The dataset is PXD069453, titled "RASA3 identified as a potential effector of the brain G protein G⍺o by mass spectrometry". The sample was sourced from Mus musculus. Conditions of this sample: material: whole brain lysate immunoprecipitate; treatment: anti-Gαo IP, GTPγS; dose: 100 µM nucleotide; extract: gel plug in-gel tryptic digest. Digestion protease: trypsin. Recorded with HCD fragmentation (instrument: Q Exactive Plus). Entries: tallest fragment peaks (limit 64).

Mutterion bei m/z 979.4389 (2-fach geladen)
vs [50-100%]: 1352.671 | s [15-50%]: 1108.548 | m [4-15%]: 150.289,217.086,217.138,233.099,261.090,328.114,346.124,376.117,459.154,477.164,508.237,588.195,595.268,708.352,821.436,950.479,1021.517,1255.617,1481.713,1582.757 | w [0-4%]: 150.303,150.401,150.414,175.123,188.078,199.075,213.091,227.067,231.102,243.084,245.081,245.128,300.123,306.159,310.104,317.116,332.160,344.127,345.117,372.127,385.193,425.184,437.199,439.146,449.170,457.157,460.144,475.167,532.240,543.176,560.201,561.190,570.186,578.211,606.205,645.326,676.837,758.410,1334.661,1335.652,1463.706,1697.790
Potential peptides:
#1 MEDTEPFSAELLSAMMR (confident)
Mods: none
Formula: C82H132N20O29S3
Calculated mass: 1956.8631 Da
Precursor error: +0.1 ppm
Share of listed intensity explained: 80%
Bonds covered: 14 of 16
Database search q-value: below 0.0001
Organism: Mus musculus
Ions assigned:
* 245.128 = internal-PF
* 261.090 = b2
* 306.159 = y2
* 328.114 = internal-EDT-H2O
* 332.160 = internal-PFS
* 346.124 = internal-EDT
* 376.117 = b3
* 437.199 = y3
* 449.170 = a4
* 459.154 = b4-H2O
* 475.167 = internal-EDTE
* 477.164 = b4
* 508.237 = y4
* 532.240 = internal-PFSAE
* 578.211 = a5
* 588.195 = b5-H2O
* 595.268 = y5
* 606.205 = b5
* 645.326 = internal-PFSAEL
* 676.837 = y12²⁺
* 708.352 = y6
* 821.436 = y7
* 950.479 = y8
* 1021.517 = y9
* 1108.548 = y10
* 1255.617 = y11
* 1334.661 = y12-H2O
* 1335.652 = y12-NH3
* 1352.671 = y12
* 1463.706 = y13-H2O
* 1481.713 = y13
* 1582.757 = y14
* 1697.790 = y15